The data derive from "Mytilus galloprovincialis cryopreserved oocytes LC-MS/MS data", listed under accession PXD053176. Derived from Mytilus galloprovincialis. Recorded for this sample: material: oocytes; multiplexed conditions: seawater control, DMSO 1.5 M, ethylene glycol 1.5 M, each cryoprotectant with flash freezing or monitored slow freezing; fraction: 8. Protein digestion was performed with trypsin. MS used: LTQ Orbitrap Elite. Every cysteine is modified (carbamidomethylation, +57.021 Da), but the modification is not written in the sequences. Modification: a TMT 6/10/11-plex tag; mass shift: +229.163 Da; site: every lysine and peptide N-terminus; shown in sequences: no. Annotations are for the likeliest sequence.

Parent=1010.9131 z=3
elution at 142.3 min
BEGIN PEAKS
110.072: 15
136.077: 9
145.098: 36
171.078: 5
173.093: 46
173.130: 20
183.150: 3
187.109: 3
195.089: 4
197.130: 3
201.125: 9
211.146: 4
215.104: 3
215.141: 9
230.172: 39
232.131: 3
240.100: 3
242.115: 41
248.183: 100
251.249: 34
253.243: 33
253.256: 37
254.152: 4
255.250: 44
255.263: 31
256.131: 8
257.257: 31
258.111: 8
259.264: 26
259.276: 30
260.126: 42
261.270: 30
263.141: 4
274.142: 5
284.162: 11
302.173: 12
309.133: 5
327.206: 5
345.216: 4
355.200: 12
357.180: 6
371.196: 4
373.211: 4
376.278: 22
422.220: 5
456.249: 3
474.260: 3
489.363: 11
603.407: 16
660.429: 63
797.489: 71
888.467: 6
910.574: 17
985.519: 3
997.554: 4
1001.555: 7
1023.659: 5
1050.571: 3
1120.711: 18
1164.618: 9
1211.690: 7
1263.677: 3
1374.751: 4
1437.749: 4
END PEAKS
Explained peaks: 376.28 = y1 +K | 489.36 = y2 +L | 603.41 = y3 +N | 660.43 = y4 +G | 797.49 = y5 +H | 910.57 = y6 +I | 1023.66 = y7 +L | 1120.71 = y8 +P | 256.13 = internal-SSV-H2O | 274.14 = internal-SSV | 284.16 = internal-SLT-H2O | 302.17 = internal-SLT | 309.13 = internal-HGN | 373.21 = internal-ASLT | 422.22 = internal-IHGN | 110.07 = imm H | 136.08 = imm Y | 230.17 = intact tag
Call: TASLTSSVYLTLSENNPLIHGNLK
Match confidence: strong, 90%
Alternatives: nothing close
Theoretical neutral mass: 3029.6803 Da
Error: +12.3 ppm
Explained intensity: 31%
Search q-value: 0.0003
Protein: VWFD domain-containing protein (MGAL_10B092382A, A0A8B6HNF8)
Location: 1637-1660
Residues the ladder does not order: T1-N16